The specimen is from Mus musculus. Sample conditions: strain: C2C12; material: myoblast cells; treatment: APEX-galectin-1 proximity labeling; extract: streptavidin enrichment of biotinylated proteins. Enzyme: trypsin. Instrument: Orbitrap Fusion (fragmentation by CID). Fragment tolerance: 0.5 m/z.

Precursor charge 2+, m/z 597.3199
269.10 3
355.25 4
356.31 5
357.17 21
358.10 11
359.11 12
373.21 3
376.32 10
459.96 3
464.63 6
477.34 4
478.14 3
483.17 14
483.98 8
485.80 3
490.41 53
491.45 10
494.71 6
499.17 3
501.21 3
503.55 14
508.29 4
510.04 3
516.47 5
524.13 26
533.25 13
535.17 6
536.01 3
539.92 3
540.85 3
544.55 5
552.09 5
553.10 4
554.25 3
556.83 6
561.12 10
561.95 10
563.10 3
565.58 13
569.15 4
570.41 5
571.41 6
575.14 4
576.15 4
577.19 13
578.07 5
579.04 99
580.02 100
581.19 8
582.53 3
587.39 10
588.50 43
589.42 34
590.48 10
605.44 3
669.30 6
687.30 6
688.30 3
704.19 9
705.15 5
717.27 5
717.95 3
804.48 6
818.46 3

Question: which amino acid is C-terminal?
Lysine (K).

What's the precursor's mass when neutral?
1192.625 Da, calculated as (m/z − 1.00728) × 2.

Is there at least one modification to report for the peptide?
Yes, it bears a TMT 6/10/11-plex tag on K9.

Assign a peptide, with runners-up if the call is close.
TSSNSQVNK[TMT6plex] (prob. 0.99)

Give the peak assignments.
376.32 is y1 | 490.41 is y2 | 589.42 is y3 | 804.48 is y5 | 503.55 is y7(2+) | 477.34 is b5 | 818.46 is b8 | 571.41 is y3-18 | 373.21 is b4-17 | 687.30 is b7-17 | 588.50 is precursor-18(2+) | 491.45 is y2 iso1 | 590.48 is y3 iso1 | 688.30 is b7-17 iso1

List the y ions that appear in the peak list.
y1, y2, y3, y5 and y7.

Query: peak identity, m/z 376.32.
Peak at m/z 376.32, assigned y1: the last residue (K), charge 1+.

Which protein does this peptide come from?
Serine incorporator 3 (Serinc3, Q9QZI9), residues 355 to 363.